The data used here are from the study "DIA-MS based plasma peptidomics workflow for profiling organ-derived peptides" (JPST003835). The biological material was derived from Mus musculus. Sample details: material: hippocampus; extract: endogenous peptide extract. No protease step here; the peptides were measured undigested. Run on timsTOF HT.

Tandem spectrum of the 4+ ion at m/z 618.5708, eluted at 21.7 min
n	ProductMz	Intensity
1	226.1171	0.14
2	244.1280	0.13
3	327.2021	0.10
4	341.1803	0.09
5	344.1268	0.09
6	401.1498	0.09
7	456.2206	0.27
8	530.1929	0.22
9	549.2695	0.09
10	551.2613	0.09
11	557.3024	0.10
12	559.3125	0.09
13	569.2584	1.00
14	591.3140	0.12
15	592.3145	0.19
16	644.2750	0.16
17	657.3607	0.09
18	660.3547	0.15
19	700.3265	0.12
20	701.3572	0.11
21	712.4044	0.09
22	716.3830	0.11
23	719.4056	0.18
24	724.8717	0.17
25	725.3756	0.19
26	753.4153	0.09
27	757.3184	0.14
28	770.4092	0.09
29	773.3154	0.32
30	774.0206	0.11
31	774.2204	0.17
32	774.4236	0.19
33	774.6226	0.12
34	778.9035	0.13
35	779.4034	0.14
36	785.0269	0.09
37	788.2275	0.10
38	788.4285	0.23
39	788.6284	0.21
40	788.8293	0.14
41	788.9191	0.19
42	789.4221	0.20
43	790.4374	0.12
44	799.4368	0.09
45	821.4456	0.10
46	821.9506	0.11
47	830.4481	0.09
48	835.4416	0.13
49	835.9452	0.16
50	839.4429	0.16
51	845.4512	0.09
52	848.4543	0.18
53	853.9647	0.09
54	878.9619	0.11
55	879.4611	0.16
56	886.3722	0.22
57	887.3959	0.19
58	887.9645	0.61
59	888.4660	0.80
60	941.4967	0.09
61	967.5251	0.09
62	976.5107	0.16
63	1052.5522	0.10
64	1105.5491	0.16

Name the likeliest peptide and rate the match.
* [Gln->pyro-Glu]-QEKNTLPTKETIEQEKRSEIS - 99%

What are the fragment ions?
341.1803 [a3]; 591.3140 [y5]; 592.3145 [y15(3+)]; 660.3547 [y11(2+)]; 719.4056 [y6]; 724.8717 [y12(2+)]; 725.3756 [y12(2+) iso1]; 788.9191 [y13(2+)]; 789.4221 [b20(3+)]; 830.4481 [y7-H2O]; 839.4429 [y14(2+)]; 848.4543 [y7]; 878.9619 [y15-H2O(2+)]; 879.4611 [y15-NH3(2+)]; 887.9645 [y15(2+)]; 888.4660 [y15(2+) iso1]; 976.5107 [y8]; 1105.5491 [y9]

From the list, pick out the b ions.
b20.

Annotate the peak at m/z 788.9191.
m/z 788.9191: y13(2+), the last 13 residues (KETIEQEKRSEIS), charge 2+.

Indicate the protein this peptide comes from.
Thymosin beta-10 (Tmsb10, Q6ZWY8), residues 24 to 44.

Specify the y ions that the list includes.
y5, y6, y7, y8, y9, y11, y12, y13, y14 and y15.